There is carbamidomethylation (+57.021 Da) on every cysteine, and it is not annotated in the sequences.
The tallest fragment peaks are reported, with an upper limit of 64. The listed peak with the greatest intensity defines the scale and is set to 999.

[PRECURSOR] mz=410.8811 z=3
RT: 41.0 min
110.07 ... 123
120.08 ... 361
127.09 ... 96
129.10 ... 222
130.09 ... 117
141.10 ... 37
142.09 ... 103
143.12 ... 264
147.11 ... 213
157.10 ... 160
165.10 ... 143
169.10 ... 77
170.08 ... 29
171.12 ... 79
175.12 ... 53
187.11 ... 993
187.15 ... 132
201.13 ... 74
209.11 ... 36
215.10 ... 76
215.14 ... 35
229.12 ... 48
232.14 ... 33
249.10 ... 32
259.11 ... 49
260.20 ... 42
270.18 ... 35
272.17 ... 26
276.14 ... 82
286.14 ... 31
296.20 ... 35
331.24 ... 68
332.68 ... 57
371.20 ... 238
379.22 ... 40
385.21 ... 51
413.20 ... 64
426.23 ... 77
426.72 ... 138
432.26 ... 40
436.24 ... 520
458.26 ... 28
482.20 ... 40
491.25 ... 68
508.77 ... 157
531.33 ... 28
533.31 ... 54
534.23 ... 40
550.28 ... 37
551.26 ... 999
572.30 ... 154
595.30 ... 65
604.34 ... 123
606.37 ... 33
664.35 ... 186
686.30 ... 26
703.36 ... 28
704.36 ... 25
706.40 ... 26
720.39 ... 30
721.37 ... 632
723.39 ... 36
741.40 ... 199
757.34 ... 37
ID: DVFQHASDALK
Reliability: very strong, 99%
Modifications: none
Matched intensity: 40%
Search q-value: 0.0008
From protein: Malonyl CoA-acyl carrier protein transacylase (fabD, A0A2R7ZZJ1)
Protein positions: 30-40
Organism: Carnobacterium divergens
Interpreted peaks: y1 147.11, y2 260.20, y3 331.24, y6 604.34, y7 741.40, y7++ 371.20, y9++ 508.77, b2 215.10, y1-H2O 129.10, y1-NH3 130.09, y7-H2O 723.39, y8-H2O++ 426.23, y8-NH3++ 426.72, a2 187.11, int. FQH 413.20, immonium H 110.07, immonium F 120.08

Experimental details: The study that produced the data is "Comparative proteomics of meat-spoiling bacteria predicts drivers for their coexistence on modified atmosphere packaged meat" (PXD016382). Conditions of this sample: material: bacterial cells; medium: meat simulation medium; time: exponential growth phase. Peptides were produced with trypsin as the protease. Peptides were fragmented with HCD and the spectra were recorded on Q Exactive HF-X.